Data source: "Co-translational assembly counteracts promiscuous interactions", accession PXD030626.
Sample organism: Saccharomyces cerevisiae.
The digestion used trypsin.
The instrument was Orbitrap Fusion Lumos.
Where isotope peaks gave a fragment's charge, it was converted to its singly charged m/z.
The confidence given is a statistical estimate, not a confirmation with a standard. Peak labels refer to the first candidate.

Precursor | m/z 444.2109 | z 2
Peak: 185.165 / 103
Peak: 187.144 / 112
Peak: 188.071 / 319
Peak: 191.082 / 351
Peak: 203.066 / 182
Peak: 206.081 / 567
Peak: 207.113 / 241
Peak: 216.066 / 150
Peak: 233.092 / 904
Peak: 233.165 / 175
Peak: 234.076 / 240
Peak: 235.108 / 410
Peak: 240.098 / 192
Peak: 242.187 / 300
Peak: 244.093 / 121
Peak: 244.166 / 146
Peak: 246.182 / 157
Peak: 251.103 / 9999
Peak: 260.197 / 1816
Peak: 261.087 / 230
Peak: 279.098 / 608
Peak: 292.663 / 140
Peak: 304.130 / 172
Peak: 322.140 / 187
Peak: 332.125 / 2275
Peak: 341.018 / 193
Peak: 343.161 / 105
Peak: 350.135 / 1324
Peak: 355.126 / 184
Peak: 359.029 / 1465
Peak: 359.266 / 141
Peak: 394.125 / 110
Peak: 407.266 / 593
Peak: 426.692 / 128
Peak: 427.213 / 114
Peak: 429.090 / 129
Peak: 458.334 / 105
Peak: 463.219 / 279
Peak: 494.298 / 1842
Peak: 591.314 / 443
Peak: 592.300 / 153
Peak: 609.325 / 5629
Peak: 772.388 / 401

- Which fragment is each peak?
  260.197 y_2 +LK, 407.266 y_3 +F, 494.298 y_4 +S, 609.325 y_5 +D, 772.388 y_6 +Y, 279.098 b_2 +DY, 394.125 b_3 +D, 242.187 y_2-18, 591.314 y_5-18, 592.300 y_5-17, 261.087 b_2-18, 251.103 a_2, 203.066 internal-DS, 207.113 internal-SF-28, 235.108 internal-SF, 332.125 internal-DSF-18, 350.135 internal-DSF, 463.219 internal-DSFL

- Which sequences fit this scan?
  1. DYDSFLK (prob. 0.98)